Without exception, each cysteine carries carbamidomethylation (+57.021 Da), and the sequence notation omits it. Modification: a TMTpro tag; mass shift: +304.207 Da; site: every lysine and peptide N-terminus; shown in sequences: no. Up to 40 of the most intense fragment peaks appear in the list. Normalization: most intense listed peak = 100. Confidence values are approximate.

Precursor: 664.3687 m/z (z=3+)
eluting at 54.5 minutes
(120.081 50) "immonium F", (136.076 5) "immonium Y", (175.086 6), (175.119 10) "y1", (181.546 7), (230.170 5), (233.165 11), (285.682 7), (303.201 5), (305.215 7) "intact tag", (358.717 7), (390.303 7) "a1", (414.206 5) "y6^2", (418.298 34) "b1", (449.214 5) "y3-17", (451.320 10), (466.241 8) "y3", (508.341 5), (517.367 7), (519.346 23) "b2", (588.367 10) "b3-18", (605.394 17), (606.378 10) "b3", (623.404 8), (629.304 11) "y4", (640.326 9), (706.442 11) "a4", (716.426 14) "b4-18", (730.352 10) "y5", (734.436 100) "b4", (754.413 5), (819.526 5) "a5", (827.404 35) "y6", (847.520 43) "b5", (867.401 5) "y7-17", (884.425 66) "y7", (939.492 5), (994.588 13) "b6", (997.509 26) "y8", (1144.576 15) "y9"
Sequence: ITSQIFIGPTYYQR
Chance of being right: 99%
Alternative assignments: -
Modifications: only the fixed ones; Share of listed intensity explained: 82%; Precursor neutral mass: 1990.084 Da; Order not fixed by the main ion series: Y12-Q13

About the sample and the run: Material from Mus musculus was analysed. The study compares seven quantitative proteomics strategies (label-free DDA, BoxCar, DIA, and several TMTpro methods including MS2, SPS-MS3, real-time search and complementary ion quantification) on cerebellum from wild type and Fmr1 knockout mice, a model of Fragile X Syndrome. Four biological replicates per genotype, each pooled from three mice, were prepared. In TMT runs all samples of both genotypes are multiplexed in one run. Cryopulverized cerebellum lysed by sonication, DTT/CAA, SP3 cleanup and on-bead Trypsin/LysC digestion; TMTpro labeling and high pH reverse phase fractionation; EASY-nLC 1200, 50 cm EASY-Spray column, Orbitrap Eclipse with MS2, SPS-MS3 or RTS-MS3 acquisition. Digestion: trypsin. For these measurements the instrument was Orbitrap Eclipse and fragmentation was done by HCD.